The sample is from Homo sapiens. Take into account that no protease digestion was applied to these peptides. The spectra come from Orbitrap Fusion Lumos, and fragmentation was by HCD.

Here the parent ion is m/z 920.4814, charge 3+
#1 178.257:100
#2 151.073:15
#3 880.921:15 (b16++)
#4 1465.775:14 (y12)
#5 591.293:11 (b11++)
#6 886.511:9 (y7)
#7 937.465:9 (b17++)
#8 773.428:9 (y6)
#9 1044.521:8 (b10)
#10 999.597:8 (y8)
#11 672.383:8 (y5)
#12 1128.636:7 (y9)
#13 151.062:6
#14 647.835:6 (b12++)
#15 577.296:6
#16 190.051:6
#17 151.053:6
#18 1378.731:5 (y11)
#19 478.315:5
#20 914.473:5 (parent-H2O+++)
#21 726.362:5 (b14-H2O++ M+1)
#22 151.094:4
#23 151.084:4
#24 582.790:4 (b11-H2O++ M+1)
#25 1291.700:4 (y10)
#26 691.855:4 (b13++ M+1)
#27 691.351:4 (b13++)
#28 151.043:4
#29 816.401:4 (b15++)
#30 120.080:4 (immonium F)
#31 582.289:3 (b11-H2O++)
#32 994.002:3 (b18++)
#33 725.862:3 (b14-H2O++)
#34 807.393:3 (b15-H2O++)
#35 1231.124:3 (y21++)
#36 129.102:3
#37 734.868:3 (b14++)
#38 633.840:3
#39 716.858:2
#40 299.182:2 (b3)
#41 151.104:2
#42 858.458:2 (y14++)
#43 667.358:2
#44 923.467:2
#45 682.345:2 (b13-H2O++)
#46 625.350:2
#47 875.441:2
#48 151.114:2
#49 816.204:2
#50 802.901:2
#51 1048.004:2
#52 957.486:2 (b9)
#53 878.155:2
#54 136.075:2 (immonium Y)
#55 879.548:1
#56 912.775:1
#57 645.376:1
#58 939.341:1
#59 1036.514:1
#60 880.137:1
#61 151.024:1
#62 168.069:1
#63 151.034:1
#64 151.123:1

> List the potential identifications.
1) AARPGFQQTSHLSSYEIITPWRLT, high

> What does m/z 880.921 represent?
m/z 880.921 corresponds to b16++, i.e. the first 16 residues (AARPGFQQTSHLSSYE), charge 2+.

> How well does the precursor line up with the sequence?
The calculated m/z equals 920.4803; accordingly, the error equals +1.2 ppm.